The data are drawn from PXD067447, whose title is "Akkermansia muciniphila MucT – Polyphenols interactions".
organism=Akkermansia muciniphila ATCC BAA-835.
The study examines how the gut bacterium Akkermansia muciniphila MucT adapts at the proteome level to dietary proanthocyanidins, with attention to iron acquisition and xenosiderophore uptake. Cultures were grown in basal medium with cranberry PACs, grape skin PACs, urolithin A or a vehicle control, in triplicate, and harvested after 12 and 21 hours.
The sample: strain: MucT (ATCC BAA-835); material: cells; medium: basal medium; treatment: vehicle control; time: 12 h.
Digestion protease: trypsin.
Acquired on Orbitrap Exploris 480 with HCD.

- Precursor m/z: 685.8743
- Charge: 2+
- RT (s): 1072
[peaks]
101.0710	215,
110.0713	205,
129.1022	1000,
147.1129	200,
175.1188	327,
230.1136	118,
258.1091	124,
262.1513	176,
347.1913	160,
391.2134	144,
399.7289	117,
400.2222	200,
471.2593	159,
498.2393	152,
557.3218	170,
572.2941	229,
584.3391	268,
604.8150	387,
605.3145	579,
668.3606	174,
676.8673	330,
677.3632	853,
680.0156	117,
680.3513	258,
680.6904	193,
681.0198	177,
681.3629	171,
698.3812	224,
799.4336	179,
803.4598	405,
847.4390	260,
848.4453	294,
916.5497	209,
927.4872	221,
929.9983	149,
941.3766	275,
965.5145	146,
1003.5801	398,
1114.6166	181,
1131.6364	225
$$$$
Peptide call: QEVIALEQERR [0.60]
Measured neutral mass: 1369.734 Da
What each peak is: 175.1188 [y1+], 557.3218 [y9++], 258.1091 [b2+], 101.0710 [a1+], 230.1136 [a2+], 676.8673 [p-H2O++], 677.3632 [p-NH3++]
Another precursor seems to contribute: KAAEALNTQQSLTNKLAEK, charge 3, m/z 686.71; its peaks: 147.1129 [y1+], 347.1913 [y3+], 400.2222 [b4+], 471.2593 [b5+], 584.3391 [b6+], 698.3812 [b7+], 799.4336 [b8+], 803.4598 [y7+], 916.5497 [y8+], 927.4872 [b9+], 1003.5801 [y9+], 1131.6364 [y10+]